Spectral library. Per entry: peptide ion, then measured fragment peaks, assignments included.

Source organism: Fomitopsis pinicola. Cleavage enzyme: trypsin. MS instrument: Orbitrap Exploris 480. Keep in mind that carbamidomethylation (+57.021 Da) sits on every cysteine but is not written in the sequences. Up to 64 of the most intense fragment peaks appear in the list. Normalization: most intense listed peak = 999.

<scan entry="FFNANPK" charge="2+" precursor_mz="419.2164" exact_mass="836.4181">
<MZ>120.081 129.102 130.087 147.113 149.024 173.094 175.119 186.088 226.156 226.551 230.908 231.124 244.166 262.119 266.929 267.150 267.183 295.145 300.128 301.868 303.215 306.714 313.190 322.186 333.157 341.184 358.209 360.915 377.191 400.986 429.245 526.260 543.289 554.259 690.359 692.350 767.377</MZ>
<height>999 72 22 46 29 17 36 29 44 122 11 15 223 19 37 149 13 14 13 17 15 15 15 11 12 25 46 15 11 17 32 25 162 17 114 14 12</height>
<assignment>"imm F" "y1-18" "y1-17" "y1" "" "" "" "int(NA)" "y2-18" "" "" "" "y2" "int(FN)" "" "a2" "" "b2" "" "" "" "" "" "" "int(FNA)" "y3-17" "y3" "" "" "" "y4" "y5-17" "y5" "" "y6" "" ""</assignment>
</scan>
Estimated probability: 99%